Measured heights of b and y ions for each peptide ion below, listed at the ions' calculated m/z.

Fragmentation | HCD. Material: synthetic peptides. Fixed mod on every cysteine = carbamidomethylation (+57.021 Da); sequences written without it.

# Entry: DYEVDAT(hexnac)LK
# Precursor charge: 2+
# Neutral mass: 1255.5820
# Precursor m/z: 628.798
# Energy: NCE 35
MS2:
147.1128 / 23 [y1]
260.1969 / 29 [y2]
279.0975 / 72 [b2]
408.1401 / 100 [b3]
507.2086 / 36 [b4]
622.2355 / 21 [b5]
693.2726 / 19 [b6]

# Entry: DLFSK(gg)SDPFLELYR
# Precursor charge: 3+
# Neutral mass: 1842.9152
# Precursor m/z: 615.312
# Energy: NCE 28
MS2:
175.1190 / 9 [y1]
229.1183 / 50 [b2]
338.1823 / 22 [y2]
347.2001 / 8 [y5^2+]
376.1867 / 12 [b3]
451.2664 / 40 [y3]
454.2114 / 2 [b7^2+]
463.2187 / 4 [b4]
469.2607 / 48 [y7^2+]
502.7378 / 4 [b8^2+]
526.7742 / 2 [y8^2+]
576.2720 / 3 [b9^2+]
580.3090 / 100 [y4]
632.8140 / 2 [b10^2+]
691.3591 / 24 [y10^2+]
693.3930 / 96 [y5]
697.3353 / 1 [b11^2+]
705.3566 / 4 [b5]
734.8752 / 46 [y11^2+]
792.3887 / 3 [b6]
808.4094 / 76 [y12^2+]
840.4614 / 20 [y6]
907.4156 / 21 [b7]
937.5142 / 49 [y7]
1004.4683 / 5 [b8]
1052.5411 / 12 [y8]
1139.5731 / 27 [y9]
1151.5367 / 20 [b9]
1264.6208 / 2 [b10]
1393.6635 / 1 [b11]

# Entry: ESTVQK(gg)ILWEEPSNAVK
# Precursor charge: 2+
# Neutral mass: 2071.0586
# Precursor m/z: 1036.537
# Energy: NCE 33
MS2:
147.1128 / 6 [y1]
217.0819 / 4 [b2]
246.1812 / 5 [y2]
317.2183 / 8 [y3]
318.1296 / 16 [b3]
417.1980 / 8 [b4]
431.2613 / 7 [y4]
518.2933 / 6 [y5]
545.2566 / 6 [b5]
615.3461 / 100 [y6]
744.3887 / 28 [y7]
787.3945 / 13 [b6]
873.4312 / 37 [y8]
900.4785 / 9 [b7]
1013.5626 / 7 [b8]
1059.5105 / 69 [y9]
1172.5946 / 68 [y10]
1285.6787 / 39 [y11]
1527.8165 / 12 [y12]

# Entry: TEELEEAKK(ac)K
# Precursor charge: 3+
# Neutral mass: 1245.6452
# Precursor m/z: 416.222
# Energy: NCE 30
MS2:
147.1128 / 81 [y1]
231.0975 / 71 [b2]
258.6788 / 23 [y4^2+]
317.2183 / 100 [y2]
323.2001 / 13 [y5^2+]
360.1401 / 10 [b3]
387.7214 / 27 [y6^2+]
444.2635 / 67 [y7^2+]
445.3133 / 29 [y3]
508.7848 / 61 [y8^2+]
516.3504 / 54 [y4]
573.3061 / 31 [y9^2+]
645.3930 / 67 [y5]
774.4356 / 68 [y6]
887.5197 / 21 [y7]

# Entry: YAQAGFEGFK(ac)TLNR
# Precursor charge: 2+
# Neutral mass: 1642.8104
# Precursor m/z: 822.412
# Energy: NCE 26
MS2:
175.1190 / 6 [y1]
235.1077 / 16 [b2]
289.1619 / 11 [y2]
363.1663 / 49 [b3]
402.2459 / 9 [y3]
434.2034 / 18 [b4]
491.2249 / 7 [b5]
503.2936 / 24 [y4]
503.7694 / 2 [y8^2+]
605.8144 / 1 [y10^2+]
638.2933 / 9 [b6]
641.3329 / 3 [y11^2+]
673.3992 / 23 [y5]
705.3622 / 19 [y12^2+]
740.8808 / 4 [y13^2+]
767.3359 / 7 [b7]
820.4676 / 13 [y6]
824.3574 / 2 [b8]
877.4890 / 72 [y7]
971.4258 / 3 [b9]
1006.5316 / 60 [y8]
1141.5312 / 3 [b10]
1153.6000 / 35 [y9]
1210.6215 / 100 [y10]
1281.6586 / 69 [y11]
1409.7172 / 6 [y12]

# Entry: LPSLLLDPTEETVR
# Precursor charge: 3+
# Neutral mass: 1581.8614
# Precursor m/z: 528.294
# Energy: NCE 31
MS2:
175.1190 / 52 [y1]
211.1441 / 22 [b2]
298.1761 / 35 [b3]
375.2350 / 22 [y3]
411.2602 / 46 [b4]
416.2140 / 38 [y7^2+]
504.2776 / 46 [y4]
524.3442 / 63 [b5]
633.3203 / 77 [y5]
637.4283 / 14 [b6]
734.3679 / 33 [y6]
752.4553 / 100 [b7]
831.4207 / 18 [y7]

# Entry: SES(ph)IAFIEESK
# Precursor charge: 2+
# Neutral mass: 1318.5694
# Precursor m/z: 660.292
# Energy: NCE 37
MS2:
147.1128 / 16 [y1]
217.0819 / 39 [b2]
234.1448 / 46 [y2]
363.1874 / 27 [y3]
384.0803 / 14 [b3]
492.2300 / 52 [y4]
568.2014 / 2 [b5]
605.3141 / 51 [y5]
752.3825 / 72 [y6]
823.4196 / 100 [y7]
936.5037 / 10 [y8]
1103.5021 / 3 [y9]

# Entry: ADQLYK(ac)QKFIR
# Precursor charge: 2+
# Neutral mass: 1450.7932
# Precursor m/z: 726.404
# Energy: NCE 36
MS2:
175.1190 / 23 [y1]
187.0713 / 21 [b2]
288.2030 / 10 [y2]
315.1299 / 50 [b3]
428.2140 / 9 [b4]
431.2689 / 9 [y6^2+]
435.2714 / 23 [y3]
512.8005 / 12 [y7^2+]
563.3664 / 22 [y4]
569.3426 / 6 [y8^2+]
591.2773 / 1 [b5]
633.3719 / 1 [y9^2+]
690.8853 / 1 [y10^2+]
691.4250 / 42 [y5]
761.3828 / 1 [b6]
861.5305 / 58 [y6]
1024.5939 / 100 [y7]
1137.6779 / 34 [y8]
1164.6047 / 1 [b9]
1265.7365 / 5 [y9]